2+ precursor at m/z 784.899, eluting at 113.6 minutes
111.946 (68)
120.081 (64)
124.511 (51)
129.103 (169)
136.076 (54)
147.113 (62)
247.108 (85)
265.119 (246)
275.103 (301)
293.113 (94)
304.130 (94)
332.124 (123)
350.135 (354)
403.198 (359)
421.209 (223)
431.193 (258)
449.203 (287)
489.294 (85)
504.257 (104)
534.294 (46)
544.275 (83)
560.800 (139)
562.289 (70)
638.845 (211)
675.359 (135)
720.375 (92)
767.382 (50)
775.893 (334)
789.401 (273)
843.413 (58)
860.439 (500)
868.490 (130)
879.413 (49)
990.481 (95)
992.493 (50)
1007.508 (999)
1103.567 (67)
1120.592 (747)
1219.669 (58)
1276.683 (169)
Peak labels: [(147.113, "y1 +K"), (489.294, "y3 +RW"), (675.359, "y5 +GE"), (789.401, "y6 +N"), (860.439, "y7 +A"), (1007.508, "y8 +F"), (504.257, "y8(2+)"), (1120.592, "y9 +I"), (560.800, "y9(2+)"), (1219.669, "y10 +V"), (1276.683, "y11 +G"), (638.845, "y11(2+)"), (720.375, "y12(2+) +Y"), (293.113, "b2 +EY"), (350.135, "b3 +G"), (449.203, "b4 +V"), (562.289, "b5 +I"), (129.103, "y1-18"), (843.413, "y7-17"), (990.481, "y8-17"), (1103.567, "y9-17"), (275.103, "b2-18"), (332.124, "b3-18"), (431.193, "b4-18"), (544.275, "b5-18"), (265.119, "a2"), (421.209, "a4"), (534.294, "a5"), (775.893, "prec-18(2+)"), (120.081, "F immonium"), (136.076, "Y immonium")]
Candidate peptides:
* EYGVIFANGERWK, very strong
Modified residues: none; Elemental formula: C73H105N19O20; Share of listed intensity explained: 87%; Bonds covered: 10 of 12; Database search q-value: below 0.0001; Protein match: Cytochrome P450 2B10 (Cyp2b10, P12791); Position in protein: 110-122

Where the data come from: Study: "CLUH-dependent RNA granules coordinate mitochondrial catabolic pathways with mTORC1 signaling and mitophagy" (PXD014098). The biological source of the sample is Mus musculus. Experimental condition: material: primary hepatocytes; genotype: liver-specific Cluh knockout. The protease here was trypsin. Fragmentation: HCD; instrument: Q Exactive.